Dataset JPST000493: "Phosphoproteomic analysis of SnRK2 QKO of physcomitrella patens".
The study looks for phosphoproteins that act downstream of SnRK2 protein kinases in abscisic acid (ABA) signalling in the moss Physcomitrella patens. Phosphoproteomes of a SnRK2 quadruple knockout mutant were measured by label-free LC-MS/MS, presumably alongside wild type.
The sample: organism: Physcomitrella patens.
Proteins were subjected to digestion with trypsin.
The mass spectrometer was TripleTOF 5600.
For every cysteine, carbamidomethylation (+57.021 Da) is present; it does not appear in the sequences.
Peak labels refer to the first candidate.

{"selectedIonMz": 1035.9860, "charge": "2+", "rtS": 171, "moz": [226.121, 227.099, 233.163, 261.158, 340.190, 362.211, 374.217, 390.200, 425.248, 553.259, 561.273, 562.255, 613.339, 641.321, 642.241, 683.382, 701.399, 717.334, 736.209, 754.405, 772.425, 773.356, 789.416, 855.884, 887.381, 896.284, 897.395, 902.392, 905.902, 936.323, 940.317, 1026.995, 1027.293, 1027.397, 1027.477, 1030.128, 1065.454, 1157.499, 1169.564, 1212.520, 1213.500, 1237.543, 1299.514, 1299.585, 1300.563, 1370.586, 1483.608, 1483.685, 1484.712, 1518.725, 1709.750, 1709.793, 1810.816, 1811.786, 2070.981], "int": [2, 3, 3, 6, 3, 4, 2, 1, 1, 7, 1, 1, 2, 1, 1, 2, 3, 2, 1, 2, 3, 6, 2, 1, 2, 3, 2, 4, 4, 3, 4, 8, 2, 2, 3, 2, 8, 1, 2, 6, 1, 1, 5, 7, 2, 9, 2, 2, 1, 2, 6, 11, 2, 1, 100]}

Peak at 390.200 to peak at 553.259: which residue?
The two peaks differ by 163.059; this matches tyrosine (Y), residue mass 163.063.

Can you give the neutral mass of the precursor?
Taking the proton mass 1.00728 off the m/z and then multiplying by 2 gives 2069.957 Da.

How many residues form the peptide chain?
The peptide is 17 residues long.

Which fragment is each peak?
y3 +ENK (390.200) | y4 +Y (553.259) | y6 +GY (773.356) | y7 +E (902.392) | y8 +Y (1065.454) | y9 +F (1212.520) | y11 +AS (1370.586) | y12 +L (1483.685) | y14 +PE (1709.750) | y15^2+ +T (905.902) | b2 +LF (261.158) | b3 +T (362.211) | b6 +PEL (701.399) | b7 +A (772.425) | b13 (1518.725) | b15 +YE (1810.816) | y15-17^2+ (897.395) | b6-18 (683.382) | b7-18 (754.405) | a2 (233.163) | prec-18^2+ (1026.995) | prec-17^2+ (1027.477) | prec (2070.981)

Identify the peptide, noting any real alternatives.
LFTPELASFYEGYYENK
Certainty: 0.99

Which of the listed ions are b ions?
b2, b3, b6, b7, b13 and b15.

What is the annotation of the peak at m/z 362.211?
The ion at m/z 362.211 is b3, corresponding to the first 3 residues (LFT), charge 1+.